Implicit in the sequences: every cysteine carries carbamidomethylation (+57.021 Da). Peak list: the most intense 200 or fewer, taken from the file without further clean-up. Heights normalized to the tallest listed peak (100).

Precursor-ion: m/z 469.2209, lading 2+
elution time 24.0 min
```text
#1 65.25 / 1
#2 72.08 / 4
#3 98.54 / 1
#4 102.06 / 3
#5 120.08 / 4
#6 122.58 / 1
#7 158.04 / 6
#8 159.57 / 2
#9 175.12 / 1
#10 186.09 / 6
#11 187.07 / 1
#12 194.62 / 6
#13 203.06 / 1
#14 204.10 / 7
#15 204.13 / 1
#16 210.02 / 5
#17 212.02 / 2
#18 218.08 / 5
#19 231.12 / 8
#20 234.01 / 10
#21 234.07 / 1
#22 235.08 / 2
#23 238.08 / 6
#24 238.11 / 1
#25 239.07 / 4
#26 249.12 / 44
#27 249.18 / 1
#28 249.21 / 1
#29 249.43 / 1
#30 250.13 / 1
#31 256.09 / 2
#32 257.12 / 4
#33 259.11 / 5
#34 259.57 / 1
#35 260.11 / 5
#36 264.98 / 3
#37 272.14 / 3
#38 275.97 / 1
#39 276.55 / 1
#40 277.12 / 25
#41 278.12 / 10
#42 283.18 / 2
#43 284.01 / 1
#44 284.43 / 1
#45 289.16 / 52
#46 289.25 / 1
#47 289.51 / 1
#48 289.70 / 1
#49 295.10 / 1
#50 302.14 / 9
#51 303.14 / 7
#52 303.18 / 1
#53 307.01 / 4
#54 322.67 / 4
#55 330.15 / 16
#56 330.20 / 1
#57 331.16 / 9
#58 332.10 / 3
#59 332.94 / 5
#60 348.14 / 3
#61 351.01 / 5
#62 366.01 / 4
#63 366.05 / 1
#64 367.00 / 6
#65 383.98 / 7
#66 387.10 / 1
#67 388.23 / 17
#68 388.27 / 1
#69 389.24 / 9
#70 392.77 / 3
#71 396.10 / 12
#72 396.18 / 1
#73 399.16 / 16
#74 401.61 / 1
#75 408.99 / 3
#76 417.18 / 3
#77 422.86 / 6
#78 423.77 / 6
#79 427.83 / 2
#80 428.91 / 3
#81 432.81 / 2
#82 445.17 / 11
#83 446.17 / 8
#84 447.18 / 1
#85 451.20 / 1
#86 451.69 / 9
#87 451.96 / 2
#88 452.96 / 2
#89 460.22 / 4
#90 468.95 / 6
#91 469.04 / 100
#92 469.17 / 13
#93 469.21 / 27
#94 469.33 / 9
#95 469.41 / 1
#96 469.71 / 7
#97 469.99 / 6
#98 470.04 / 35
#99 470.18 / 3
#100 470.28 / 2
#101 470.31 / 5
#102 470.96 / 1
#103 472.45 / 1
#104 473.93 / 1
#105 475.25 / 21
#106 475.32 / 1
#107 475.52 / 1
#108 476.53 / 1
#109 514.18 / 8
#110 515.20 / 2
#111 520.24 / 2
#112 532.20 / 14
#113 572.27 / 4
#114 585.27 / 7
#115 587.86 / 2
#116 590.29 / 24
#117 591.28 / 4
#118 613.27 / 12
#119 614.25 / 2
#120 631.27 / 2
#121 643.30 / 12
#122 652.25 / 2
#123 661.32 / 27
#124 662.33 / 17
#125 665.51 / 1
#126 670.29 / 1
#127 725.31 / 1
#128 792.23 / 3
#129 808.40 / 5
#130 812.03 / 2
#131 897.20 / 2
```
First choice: EFADSVGGR, very strong, 99%
Modifications: none
Elemental formula: C39H60N12O15
Monoisotopic mass: 936.4301 Da
Error: -3.0 ppm
Matched intensity: 39%
Cleavages seen: 6 of 8
Precursor neutral mass: 936.427 Da
Labelled peaks:
72.08	immonium V
102.06	a_1
120.08	immonium F
187.07	int AD
194.62	y_4 2+
203.06	int DS
249.12	a_2
259.11	b_2-H2O
272.14	y_3-NH3
277.12	b_2
289.16	y_3
330.15	b_3-H2O
331.16	y_7 2+
388.23	y_4
445.17	b_4-H2O
460.22	parent-H2O 2+
475.25	y_5
532.20	b_5-H2O
572.27	y_6-H2O
590.29	y_6
591.28	y_6 M+1
631.27	b_6-H2O
643.30	y_7-H2O
661.32	y_7
662.33	y_7 M+1
808.40	y_8

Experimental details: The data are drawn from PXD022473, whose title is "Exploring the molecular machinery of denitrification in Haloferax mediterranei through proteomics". The sample analysed here came from Haloferax mediterranei ATCC 33500. Recorded for this sample: strain: R-4 (ATCC 33500); material: membrane fraction (detergent micelles); genotype: wild type; treatment: anaerobic with 50 mM nitrate (denitrifying); time: 6 days anaerobic incubation; medium: 20% salt water with 0.5% yeast extract; extract: Triton X-100 solubilised membrane proteins; method: reversed-phase peptide LC, positive ESI QTOF, Auto MS/MS. The protein sample was treated with trypsin for digestion. Which fragmentation method? CID.